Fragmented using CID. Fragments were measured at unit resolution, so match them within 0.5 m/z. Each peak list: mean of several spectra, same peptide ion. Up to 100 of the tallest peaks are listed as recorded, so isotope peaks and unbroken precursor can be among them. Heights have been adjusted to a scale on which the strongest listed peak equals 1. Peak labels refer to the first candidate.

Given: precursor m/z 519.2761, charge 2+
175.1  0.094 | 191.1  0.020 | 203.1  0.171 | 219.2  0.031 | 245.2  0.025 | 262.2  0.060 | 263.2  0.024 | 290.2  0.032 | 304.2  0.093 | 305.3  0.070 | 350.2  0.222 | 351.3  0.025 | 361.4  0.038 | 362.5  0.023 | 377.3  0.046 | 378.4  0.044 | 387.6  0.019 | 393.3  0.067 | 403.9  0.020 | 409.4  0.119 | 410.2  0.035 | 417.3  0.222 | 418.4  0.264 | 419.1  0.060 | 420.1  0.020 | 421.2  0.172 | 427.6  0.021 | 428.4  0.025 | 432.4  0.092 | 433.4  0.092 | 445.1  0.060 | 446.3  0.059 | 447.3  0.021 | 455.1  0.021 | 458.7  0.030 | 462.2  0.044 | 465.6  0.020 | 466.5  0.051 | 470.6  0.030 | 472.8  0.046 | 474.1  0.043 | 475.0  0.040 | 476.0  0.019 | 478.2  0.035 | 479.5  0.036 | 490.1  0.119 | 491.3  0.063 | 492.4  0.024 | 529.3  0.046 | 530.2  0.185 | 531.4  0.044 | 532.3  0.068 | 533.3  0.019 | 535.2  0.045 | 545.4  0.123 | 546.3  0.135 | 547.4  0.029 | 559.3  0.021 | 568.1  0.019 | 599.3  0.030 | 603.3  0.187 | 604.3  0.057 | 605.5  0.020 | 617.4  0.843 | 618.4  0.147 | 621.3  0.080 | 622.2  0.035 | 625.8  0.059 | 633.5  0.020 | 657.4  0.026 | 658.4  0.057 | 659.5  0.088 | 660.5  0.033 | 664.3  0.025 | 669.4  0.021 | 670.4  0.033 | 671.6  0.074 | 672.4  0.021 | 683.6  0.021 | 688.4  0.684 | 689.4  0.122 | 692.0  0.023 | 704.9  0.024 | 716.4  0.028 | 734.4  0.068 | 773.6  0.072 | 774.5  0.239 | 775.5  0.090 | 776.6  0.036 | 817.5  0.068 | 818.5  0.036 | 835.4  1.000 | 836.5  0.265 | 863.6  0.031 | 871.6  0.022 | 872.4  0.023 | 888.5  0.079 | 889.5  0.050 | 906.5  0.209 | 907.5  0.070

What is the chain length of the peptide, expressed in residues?
It has 9 residues.

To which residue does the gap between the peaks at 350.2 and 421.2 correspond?
The gap amounts to 71.0; the matching residue is alanine (A) at residue mass 71.0.

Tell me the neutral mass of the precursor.
First m/z − 1.00728, then × 2: 1036.538 Da.

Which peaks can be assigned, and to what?
304.2 y2, 417.3 y3, 530.2 y4, 617.4 y5, 688.4 y6, 835.4 y7, 418.4 y7++, 906.5 y8, 203.1 b2, 350.2 b3, 421.2 b4, 621.3 b6, 734.4 b7, 670.4 y6-H2O, 817.5 y7-H2O, 409.4 y7-H2O++, 888.5 y8-H2O, 603.3 b6-H2O, 716.4 b7-H2O, 175.1 y1 or a2, 351.3 b3 iso1, 604.3 b6-H2O iso1, 618.4 y5 iso1, 622.2 b6 iso1, 689.4 y6 iso1, 836.5 y7 iso1, 907.5 y8 iso1

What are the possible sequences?
MAFASLIER
Confidence: 0.99

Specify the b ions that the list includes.
b2, b3, b4, b6 and b7.